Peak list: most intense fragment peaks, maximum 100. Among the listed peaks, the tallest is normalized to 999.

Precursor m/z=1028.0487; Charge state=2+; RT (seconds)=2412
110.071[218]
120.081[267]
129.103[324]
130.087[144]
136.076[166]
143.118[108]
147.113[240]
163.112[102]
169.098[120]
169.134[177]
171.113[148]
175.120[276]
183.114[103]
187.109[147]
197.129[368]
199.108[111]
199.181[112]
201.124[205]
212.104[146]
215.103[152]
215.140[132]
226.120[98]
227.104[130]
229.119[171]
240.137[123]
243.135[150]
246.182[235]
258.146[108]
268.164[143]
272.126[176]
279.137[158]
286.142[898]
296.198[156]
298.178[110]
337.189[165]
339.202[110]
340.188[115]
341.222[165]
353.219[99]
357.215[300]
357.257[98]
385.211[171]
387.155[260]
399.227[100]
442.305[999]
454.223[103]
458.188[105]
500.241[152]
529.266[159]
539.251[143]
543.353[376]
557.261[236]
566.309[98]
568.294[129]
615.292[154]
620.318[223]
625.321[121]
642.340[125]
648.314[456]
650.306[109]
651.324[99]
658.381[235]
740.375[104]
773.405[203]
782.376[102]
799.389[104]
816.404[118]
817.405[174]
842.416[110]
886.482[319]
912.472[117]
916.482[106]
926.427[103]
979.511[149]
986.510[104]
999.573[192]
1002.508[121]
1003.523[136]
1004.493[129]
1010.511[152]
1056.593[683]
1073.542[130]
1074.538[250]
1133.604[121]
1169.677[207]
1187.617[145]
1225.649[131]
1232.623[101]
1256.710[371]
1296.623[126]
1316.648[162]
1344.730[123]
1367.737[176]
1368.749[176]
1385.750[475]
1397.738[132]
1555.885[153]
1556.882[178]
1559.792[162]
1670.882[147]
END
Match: IGDVDGIESLGLLDDTPVVK [0.99]
PTMs: none
Formula: C90H151N21O33
Calculated monoisotopic mass: 2054.0783 Da
Precursor mass error: +2.2 ppm
Matched intensity: 57%
Bond coverage: 17 of 19
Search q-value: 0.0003
Precursor neutral mass: 2054.083 Da
Peak labels: 129.10 (y1-H2O); 130.09 (y1-NH3); 143.12 (a2); 147.11 (y1); 169.13 (PV-CO internal); 171.11 (b2); 183.11 (SL-H2O internal); 187.11 (DV-CO internal); 197.13 (PV internal); 199.11 (TP internal); 201.12 (SL internal); 215.10 (DV internal); 215.14 (IE-CO internal); 229.12 (LD internal); 243.14 (IE internal); 246.18 (y2); 258.15 (a3); 272.13 (GDV internal); 286.14 (b3); 296.20 (PVV internal); 298.18 (TPV internal); 357.22 (a4); 385.21 (b4); 399.23 (GLLD internal); 442.31 (y4); 500.24 (b5); 529.27 (a6); 539.25 (b6-H2O); 543.35 (y5); 557.26 (b6); 658.38 (y6); 773.41 (y7); 799.39 (b8); 886.48 (y8); 999.57 (y9); 1056.59 (y10); 1169.68 (y11); 1256.71 (y12); 1367.74 (y13-H2O); 1368.75 (y13-NH3); 1385.75 (y13); 1397.74 (b14); 1555.89 (y15); 1556.88 (y15 M+1); 1670.88 (y16)

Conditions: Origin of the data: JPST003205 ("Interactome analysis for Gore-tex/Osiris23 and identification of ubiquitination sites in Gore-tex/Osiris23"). Taxonomy: Drosophila melanogaster. Conditions of this sample: strain: Schneider 2 (S2) cells; material: cultured cells; medium: Sf-900II serum-free medium. The proteins had been digested by trypsin.